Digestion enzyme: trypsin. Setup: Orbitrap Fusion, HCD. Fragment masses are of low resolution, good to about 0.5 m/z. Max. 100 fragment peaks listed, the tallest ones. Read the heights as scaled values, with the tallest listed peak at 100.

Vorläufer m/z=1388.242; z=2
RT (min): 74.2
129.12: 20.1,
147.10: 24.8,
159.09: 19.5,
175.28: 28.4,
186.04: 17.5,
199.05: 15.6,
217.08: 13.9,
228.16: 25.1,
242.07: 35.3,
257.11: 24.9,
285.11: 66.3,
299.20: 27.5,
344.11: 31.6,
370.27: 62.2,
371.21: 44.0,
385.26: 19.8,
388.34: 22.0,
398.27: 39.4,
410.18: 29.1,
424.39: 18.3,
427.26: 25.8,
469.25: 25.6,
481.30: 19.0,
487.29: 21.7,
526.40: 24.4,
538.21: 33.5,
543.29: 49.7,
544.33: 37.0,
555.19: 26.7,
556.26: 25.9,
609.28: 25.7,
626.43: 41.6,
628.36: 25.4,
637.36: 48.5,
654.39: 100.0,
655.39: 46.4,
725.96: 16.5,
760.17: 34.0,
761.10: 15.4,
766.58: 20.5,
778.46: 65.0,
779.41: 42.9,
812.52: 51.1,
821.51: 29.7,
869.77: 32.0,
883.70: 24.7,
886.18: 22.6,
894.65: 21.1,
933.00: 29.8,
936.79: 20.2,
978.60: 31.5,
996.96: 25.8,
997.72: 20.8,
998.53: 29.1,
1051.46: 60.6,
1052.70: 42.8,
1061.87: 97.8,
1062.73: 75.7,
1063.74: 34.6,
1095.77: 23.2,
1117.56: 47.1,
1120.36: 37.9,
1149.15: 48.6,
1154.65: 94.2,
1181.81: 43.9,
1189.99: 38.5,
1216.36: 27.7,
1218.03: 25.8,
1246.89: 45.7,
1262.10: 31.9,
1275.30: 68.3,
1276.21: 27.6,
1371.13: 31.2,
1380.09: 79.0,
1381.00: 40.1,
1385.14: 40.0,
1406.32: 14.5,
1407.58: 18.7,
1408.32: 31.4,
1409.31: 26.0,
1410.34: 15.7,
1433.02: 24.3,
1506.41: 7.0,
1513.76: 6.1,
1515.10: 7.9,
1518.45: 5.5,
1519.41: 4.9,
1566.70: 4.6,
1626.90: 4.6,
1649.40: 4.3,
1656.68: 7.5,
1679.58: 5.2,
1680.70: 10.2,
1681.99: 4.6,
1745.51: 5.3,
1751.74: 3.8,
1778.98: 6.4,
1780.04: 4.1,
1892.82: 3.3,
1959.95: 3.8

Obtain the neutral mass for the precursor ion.
Using (m/z − 1.00728) × 2, the mass is 2774.469 Da.

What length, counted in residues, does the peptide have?
It contains 27 residues.

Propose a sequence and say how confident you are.
VQGIAGQPFVVLNSGEKGTDSFGVQIK, 99%

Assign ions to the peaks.
y1-H2O 129.12, y1 147.10, b2 228.16, a3 257.11, b3 285.11, y3-H2O or a4 370.27, y3 388.34, b4 398.27, b5 469.25, y4 487.29, b6 526.40, b7-NH3 637.36, b7 654.39, b7 M+1 655.39, y7 778.46, y10 1051.46, y20++ 1061.87, y15 1566.70, y17 1778.98, y17 M+1 1780.04

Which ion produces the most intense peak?
At m/z 654.39 the ion is b7, which denotes the first 7 residues (VQGIAGQ), charge 1+.

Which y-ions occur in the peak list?
y1, y3, y4, y7, y10, y15, y17 and y20.

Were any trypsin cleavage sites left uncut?
1, located after K17.